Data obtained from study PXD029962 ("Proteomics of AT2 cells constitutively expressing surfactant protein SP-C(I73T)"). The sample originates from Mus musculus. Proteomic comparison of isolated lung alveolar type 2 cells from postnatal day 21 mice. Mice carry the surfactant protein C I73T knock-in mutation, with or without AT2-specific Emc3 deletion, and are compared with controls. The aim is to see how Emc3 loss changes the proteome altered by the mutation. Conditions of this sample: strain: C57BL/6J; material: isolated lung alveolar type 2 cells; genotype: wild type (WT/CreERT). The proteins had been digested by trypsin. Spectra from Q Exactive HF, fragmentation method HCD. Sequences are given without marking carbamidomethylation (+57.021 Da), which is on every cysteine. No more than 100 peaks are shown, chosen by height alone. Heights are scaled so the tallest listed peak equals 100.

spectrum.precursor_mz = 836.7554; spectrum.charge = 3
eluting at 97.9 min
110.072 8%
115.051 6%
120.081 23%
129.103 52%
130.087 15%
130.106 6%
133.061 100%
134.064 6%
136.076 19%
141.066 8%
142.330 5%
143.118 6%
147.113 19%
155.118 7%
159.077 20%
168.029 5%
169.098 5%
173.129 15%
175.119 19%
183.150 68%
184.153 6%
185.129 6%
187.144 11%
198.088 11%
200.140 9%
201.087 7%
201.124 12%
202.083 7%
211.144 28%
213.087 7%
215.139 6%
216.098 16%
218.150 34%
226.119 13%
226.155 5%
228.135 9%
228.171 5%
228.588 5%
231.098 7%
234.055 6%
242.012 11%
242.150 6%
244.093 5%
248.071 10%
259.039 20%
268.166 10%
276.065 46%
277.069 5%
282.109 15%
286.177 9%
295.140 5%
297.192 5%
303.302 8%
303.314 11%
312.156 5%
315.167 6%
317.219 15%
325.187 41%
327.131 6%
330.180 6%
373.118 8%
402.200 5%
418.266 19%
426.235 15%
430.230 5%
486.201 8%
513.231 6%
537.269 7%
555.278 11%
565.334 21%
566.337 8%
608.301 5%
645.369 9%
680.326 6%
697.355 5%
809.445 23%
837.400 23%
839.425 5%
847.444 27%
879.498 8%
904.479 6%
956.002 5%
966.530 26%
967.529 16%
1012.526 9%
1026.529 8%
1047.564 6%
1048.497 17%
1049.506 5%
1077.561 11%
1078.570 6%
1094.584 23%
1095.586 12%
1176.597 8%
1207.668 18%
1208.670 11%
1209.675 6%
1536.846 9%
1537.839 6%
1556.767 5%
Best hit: DCPLNTEAASNKLQSSNIFTVAK
Certainty: 0.99
PTMs: only the fixed ones; Elemental formula: C106H174N30O38S; Mass error: +4.7 ppm; Bonds covered: 14 of 22; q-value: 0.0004; Source protein: AP-1 complex subunit beta-1 (Ap1b1, O35643); Position in protein: 862-884; Species: Mus musculus; Neutral mass: 2507.244 Da; Order taken from the database: D1-C2, N5-T6, E7-A9, S10-K12, S16-I18
Assignments: y1 147.113, y2 218.150, y3 317.219, y4 418.266, y5 565.334, y8 879.498, y9 966.530, y10 1094.584, y11 1207.668, y14 1536.846, y17(2+) 904.479, b2 276.065, b3 373.118, b4 486.201, y1-18 129.103, y1-17 130.087, y2-18 200.140, y2-17 201.124, y10-17 1077.561, a2 248.071, int. SNI 315.167, int. PLN 325.187, int. SNK 330.180, int. SSNI 402.200, int. PLNT 426.235, int. PLNTE 555.278, Imm-F 120.081, y1-18 13C 130.106, b2 13C 277.069, y5 13C 566.337, y9 13C 967.529, y10-17 13C 1078.570, y10 13C 1095.586, y11 13C 1208.670, y11 13C2 1209.675, y14 13C 1537.839